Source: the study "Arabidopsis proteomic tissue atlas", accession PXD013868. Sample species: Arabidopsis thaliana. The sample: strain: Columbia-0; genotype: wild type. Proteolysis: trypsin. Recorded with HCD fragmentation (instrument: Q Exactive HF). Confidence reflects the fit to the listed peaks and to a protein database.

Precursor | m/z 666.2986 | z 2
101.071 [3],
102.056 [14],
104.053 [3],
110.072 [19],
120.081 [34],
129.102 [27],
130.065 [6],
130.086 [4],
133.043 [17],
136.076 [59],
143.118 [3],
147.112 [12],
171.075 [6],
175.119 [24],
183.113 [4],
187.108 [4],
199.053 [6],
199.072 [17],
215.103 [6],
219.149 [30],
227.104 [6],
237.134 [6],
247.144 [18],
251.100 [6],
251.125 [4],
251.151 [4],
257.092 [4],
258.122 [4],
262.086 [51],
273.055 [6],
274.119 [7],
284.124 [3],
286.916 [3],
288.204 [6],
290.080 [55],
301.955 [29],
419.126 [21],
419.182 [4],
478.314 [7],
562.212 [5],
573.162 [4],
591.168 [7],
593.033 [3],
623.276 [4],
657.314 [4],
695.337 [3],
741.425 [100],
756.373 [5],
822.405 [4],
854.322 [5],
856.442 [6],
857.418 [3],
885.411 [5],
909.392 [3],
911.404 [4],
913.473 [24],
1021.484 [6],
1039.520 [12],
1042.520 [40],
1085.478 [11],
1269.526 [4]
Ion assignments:
m/z 175.119: y1
m/z 288.204: y2
m/z 741.425: y6
m/z 856.442: y7
m/z 913.473: y8
m/z 1042.520: y9
m/z 290.080: b2
m/z 419.126: b3
m/z 591.168: b5
m/z 573.162: b5-H2O
m/z 133.043: a1
m/z 262.086: a2
m/z 227.104: internal PE
m/z 102.056: imm E
Best match: C(cam)EEGDPENLLR (confident, 99%)
Modifications: carbamidomethylation on C1 | Formula: C53H86N16O22S | Theoretical neutral mass: 1330.5823 Da | Mass error: +0.2 ppm | Backbone bonds with an ion: 6 of 10 | Precursor neutral mass: 1330.583 Da | Residues whose order the peaks leave open: C1-E2, P6-L9